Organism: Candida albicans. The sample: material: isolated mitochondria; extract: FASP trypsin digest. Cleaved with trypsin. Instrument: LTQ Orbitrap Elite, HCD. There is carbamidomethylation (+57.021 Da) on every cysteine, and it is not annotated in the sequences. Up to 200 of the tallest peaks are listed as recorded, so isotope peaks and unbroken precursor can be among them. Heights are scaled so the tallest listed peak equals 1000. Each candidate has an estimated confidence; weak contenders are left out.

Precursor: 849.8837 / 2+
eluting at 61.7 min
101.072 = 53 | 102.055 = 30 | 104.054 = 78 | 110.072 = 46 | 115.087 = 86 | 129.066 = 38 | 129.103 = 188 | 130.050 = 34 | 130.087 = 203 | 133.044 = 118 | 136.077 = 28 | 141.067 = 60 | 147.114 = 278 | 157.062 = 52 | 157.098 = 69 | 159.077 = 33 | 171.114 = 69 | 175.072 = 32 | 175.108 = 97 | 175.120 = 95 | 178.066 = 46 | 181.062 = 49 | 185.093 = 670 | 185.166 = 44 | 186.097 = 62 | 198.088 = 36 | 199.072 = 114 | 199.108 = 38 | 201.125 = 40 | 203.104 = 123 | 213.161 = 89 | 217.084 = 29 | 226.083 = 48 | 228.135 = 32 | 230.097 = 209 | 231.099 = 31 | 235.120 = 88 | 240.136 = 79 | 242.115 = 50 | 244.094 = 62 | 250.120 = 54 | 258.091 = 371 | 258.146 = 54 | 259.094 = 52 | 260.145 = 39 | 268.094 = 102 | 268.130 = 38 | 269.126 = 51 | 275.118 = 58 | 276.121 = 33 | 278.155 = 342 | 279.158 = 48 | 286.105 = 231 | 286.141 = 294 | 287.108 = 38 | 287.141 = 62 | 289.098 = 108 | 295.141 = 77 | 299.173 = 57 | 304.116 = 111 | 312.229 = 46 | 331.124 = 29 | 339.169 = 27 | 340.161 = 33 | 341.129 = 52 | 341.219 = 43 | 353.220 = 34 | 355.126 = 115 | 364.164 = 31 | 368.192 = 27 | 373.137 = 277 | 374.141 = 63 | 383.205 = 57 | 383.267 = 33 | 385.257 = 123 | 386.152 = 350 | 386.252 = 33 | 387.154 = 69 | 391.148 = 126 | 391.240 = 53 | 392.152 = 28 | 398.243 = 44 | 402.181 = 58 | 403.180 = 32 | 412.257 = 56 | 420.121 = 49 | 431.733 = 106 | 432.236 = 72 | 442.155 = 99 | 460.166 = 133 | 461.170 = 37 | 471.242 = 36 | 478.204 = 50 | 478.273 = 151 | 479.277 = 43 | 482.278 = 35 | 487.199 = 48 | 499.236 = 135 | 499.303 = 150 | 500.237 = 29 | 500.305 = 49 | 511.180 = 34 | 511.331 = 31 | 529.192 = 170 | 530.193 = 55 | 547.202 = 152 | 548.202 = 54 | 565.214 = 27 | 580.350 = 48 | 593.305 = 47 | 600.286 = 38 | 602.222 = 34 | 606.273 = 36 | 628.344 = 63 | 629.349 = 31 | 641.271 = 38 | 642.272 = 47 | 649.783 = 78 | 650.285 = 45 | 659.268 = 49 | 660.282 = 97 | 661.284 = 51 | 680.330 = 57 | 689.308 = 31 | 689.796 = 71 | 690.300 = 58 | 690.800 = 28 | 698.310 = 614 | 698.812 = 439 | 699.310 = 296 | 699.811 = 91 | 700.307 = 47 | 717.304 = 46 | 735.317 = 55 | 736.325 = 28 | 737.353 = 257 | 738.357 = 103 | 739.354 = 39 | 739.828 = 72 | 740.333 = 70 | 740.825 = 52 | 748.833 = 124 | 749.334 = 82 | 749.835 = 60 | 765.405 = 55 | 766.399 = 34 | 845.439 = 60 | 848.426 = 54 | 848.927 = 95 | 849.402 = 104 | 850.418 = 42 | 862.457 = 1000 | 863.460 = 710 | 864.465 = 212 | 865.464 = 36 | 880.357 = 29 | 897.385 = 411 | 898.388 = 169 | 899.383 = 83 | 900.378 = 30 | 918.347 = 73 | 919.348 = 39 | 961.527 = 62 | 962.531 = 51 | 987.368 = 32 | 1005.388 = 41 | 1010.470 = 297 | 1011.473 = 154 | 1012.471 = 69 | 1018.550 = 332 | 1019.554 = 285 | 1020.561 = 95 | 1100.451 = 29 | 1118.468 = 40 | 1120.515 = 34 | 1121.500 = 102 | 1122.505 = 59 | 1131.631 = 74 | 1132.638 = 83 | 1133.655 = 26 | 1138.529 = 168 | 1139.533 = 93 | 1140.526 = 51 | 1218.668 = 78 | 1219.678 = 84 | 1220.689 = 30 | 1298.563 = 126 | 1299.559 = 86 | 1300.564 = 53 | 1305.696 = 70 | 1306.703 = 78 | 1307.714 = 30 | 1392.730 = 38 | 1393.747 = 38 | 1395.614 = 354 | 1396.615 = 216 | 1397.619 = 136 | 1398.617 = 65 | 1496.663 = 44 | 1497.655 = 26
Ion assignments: y1 = 147.114 | y2 = 278.155 | y3 = 391.240 | y4 = 478.273 | y5 = 593.305 | y6 = 680.330 | y7 = 737.353 | y8 = 897.385 | y9 = 1010.470 | y10 = 1138.529 | y11 = 1298.563 | y11^2+ = 649.783 | y12 = 1395.614 | y12^2+ = 698.310 | y13 = 1496.663 | y13^2+ = 748.833 | b2 = 203.104 | y1-H2O = 129.103 | y1-NH3 = 130.087 | y2-H2O = 260.145 | y8-NH3 = 880.357 | y10-H2O = 1120.515 | y10-NH3 = 1121.500 | y11-NH3^2+ = 641.271 | y12-NH3^2+ = 689.796 | y13-H2O^2+ = 739.828 | b2-H2O = 185.093 | b3-H2O = 286.141 | a2 = 175.108 | internal PCQ = 386.152 | internal CQL = 402.181 | internal CGSD = 420.121 | internal TPCQ = 487.199 | internal PCQL = 499.236 | internal PCQLC = 659.268 | imm. Q = 101.072 | imm. M = 104.054 | imm. C(cam) = 133.044 | b2-H2O iso1 = 186.097 | y2 iso1 = 279.158 | internal PCQ iso1 = 387.154 | internal CQL iso1 = 403.180 | y4 iso1 = 479.277 | internal PCQL iso1 = 500.237 | y11^2+ iso1 = 650.285 | y12-NH3^2+ iso1 = 690.300 | y12-NH3^2+ iso2 = 690.800 | y12^2+ iso1 = 698.812 | y12^2+ iso2 = 699.310 | y12^2+ iso3 = 699.811 | y7 iso1 = 738.357 | y7 iso2 = 739.354 | y13-H2O^2+ iso1 = 740.333 | y13^2+ iso1 = 749.334 | y13^2+ iso2 = 749.835 | y8 iso1 = 898.388 | y9 iso1 = 1011.473 | y9 iso2 = 1012.471 | y10-NH3 iso1 = 1122.505 | y10 iso1 = 1139.533 | y10 iso2 = 1140.526 | y11 iso1 = 1299.559 | y11 iso2 = 1300.564 | y12 iso1 = 1396.615 | y12 iso2 = 1397.619 | y12 iso3 = 1398.617 | y13 iso1 = 1497.655
Likeliest peptide: TTTPCQLCGSDSIMK
Reliability: near certain, 99%
Competing matches: nothing close
PTMs: only the fixed ones
Elemental formula: C67H115N19O26S3
Error: +6.2 ppm
Share of listed intensity explained: 46%
Bonds covered: 13 of 14
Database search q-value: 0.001
Protein's organism: Candida albicans
Neutral mass: 1697.753 Da